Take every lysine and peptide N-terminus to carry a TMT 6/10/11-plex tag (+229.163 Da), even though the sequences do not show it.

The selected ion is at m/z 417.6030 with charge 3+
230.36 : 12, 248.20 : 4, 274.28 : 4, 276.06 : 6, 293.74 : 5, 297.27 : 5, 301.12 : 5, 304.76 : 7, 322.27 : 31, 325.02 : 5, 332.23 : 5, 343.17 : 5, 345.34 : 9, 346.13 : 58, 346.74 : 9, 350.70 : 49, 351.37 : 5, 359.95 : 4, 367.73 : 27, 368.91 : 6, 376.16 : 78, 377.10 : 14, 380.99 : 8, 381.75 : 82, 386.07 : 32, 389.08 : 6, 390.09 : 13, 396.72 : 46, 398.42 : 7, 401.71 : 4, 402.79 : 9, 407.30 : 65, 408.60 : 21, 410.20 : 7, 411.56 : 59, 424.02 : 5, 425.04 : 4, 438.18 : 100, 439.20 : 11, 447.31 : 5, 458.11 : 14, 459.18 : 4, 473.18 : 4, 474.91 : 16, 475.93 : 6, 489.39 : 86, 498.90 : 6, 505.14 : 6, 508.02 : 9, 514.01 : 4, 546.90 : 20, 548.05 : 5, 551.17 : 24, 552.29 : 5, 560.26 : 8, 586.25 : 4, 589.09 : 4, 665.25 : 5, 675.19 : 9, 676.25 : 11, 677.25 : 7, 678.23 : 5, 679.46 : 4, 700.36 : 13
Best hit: AHLGT(-18.01)ALK (probable, 90%)
Modifications: dehydration on T5
Formula: C52[13C]8H101N13[15N]2O13
Precursor error: -3.2 ppm
Cleavages seen: 7 of 7
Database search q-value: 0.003
Protein's organism: Homo sapiens
Measured neutral mass: 1249.787 Da
Assignments: {"376.16": "y1+", "489.39": "y2+", "560.26": "y3+", "322.27": "y4++", "700.36": "y5+", "350.70": "y5++", "407.30": "y6++", "301.12": "b1+", "551.17": "b3+", "346.13": "b5++", "381.75": "b6++", "410.20": "a2+", "438.18": "b2+ or b7++", "411.56": "precursor-H2O+++", "377.10": "y1+ M+1", "552.29": "b3+ M+1"}

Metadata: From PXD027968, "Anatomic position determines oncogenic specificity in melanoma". The sample derives from Homo sapiens. The sample: strain: WM3918; material: melanoma cells; genotype: CRKL overexpression; extract: anti-V5 immunoprecipitation; multiplexed groups: V5-tagged CRKL bait (6 replicates) and untagged CRKL control (5 replicates). Proteolysis: trypsin. Peptides were fragmented with CID and the spectra were recorded on Orbitrap Fusion Lumos. Fragment masses are of low resolution, good to about 0.5 m/z.